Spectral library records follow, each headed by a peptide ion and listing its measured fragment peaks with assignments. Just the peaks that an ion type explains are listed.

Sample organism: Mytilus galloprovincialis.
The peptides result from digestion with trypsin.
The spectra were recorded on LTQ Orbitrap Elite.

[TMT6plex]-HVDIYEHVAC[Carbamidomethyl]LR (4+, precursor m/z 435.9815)
102.055 (7) = immonium E
110.071 (100) = immonium H
133.043 (3) = immonium C(cam)
136.076 (49) = immonium Y
158.092 (4) = y1-NH3
175.119 (18) = y1
201.123 (20) = internal DI-CO
204.080 (3) = internal AC[Carbamidomethyl]-CO
209.140 (8) = internal HV-CO
229.118 (4) = internal DI
230.170 (49) = whole tag
232.075 (9) = internal AC[Carbamidomethyl]
237.135 (6) = internal HV
239.115 (3) = internal EH-CO
246.127 (9) = internal C[Carbamidomethyl]L-CO
249.098 (7) = internal EH-H2O
265.118 (4) = internal YE-CO
267.109 (6) = internal EH
271.176 (9) = y2-NH3
274.123 (3) = internal C[Carbamidomethyl]L
288.204 (5) = y2
291.166 (2) = b3²⁺
293.113 (3) = internal YE
339.234 (21) = a1
366.176 (2) = internal EHV
367.229 (66) = b1
430.173 (7) = internal YEH
431.207 (5) = y3-NH3
448.234 (13) = y3
466.297 (7) = b2
502.243 (3) = y4-NH3
519.271 (72) = y4
581.325 (75) = b3
618.339 (53) = y5
666.413 (3) = a4
694.409 (39) = b4
755.398 (24) = y6
829.472 (4) = a5
857.471 (15) = b5
884.443 (16) = y7
958.515 (3) = a6
986.513 (13) = b6
1047.508 (16) = y8
Confidence in the match: almost certain, 99%

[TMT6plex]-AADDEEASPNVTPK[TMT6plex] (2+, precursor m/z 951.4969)
212.103 (9) = internal PN
230.170 (40) = whole tag
273.212 (9) = a1
299.135 (3) = internal SPN
301.207 (13) = b1
311.172 (4) = internal PNV
372.245 (7) = b2
376.276 (17) = y1
473.329 (100) = y2
487.271 (21) = b3
574.376 (19) = y3
602.299 (45) = b4
673.446 (6) = y4
703.349 (8) = a5
731.342 (24) = b5
832.389 (18) = a6
860.383 (50) = b6
884.541 (31) = y6
903.428 (12) = a7
931.421 (57) = b7
971.574 (6) = y7
990.459 (25) = a8
1000.436 (22) = b8-H2O
1018.452 (73) = b8
1229.548 (33) = b10
1328.621 (11) = b11
1412.642 (9) = b12-NH3
Confidence in the match: almost certain, 99%

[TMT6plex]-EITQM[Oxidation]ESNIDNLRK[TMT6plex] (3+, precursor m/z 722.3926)
101.071 (9) = immonium Q
230.170 (100) = whole tag
331.218 (19) = a1
359.212 (56) = b1
376.276 (36) = y1
444.301 (18) = a2
472.296 (40) = b2
515.347 (12) = y2-NH3
545.348 (8) = a3
555.331 (11) = b3-H2O
573.344 (27) = b3
628.431 (9) = y3-NH3
673.406 (25) = a4
701.401 (31) = b4
742.475 (11) = y4-NH3
759.503 (16) = y4
857.499 (25) = y5-NH3
874.522 (11) = y5
913.480 (9) = b6-CH4SO
970.582 (9) = y6-NH3
987.606 (10) = y6
1114.550 (14) = b8-CH4SO
1342.662 (13) = b10-CH4SO
1400.758 (20) = y10-CH4SO
1629.868 (13) = y12-CH4SO
Confidence in the match: almost certain, 99%